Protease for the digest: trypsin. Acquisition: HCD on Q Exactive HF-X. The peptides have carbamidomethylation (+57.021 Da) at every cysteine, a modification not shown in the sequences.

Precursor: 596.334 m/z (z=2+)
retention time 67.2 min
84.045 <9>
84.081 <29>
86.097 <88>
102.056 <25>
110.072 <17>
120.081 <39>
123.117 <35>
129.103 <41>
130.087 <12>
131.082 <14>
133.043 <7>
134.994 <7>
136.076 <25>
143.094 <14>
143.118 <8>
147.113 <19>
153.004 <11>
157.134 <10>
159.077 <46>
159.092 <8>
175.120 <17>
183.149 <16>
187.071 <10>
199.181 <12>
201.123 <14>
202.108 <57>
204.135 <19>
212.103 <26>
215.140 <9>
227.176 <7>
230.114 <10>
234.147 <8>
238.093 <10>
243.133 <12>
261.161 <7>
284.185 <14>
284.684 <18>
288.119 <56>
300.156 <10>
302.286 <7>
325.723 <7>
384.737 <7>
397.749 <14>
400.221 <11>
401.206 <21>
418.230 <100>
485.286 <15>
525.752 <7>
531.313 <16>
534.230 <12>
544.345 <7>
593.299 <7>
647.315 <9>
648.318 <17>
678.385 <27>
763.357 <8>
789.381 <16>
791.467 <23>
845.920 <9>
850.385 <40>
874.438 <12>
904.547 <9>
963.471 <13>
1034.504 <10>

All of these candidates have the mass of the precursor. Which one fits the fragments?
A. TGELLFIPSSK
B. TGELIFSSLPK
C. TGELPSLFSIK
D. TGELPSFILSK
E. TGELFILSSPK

A: TGELLFIPSSK.

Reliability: firm, 99%
Explained peaks:
84.045,Imm-E-H2O
84.081,Imm-K-NH3
86.097,Imm-L/I
102.056,Imm-E
120.081,Imm-F
129.103,y1-H2O+
130.087,y1-NH3+
131.082,a2+
147.113,y1+
159.077,b2+
187.071,internal-GE
199.181,internal-LL-CO
215.140,internal-EL-CO
227.176,internal-LL
234.147,y2+
243.133,internal-EL
261.161,internal-LF
288.119,b3+
300.156,internal-GEL
400.221,y4-H2O+
401.206,b4+
418.230,y4+
531.313,y5+
678.385,y6+
791.467,y7+
904.547,y8+
Another precursor seems to contribute: ASALSDWWTR, charge 2, m/z 596.79; its peaks: y1+ 175.120, b3+ 230.114, y5+ 763.357, y6+ 850.385, y7+ 963.471, y8+ 1034.504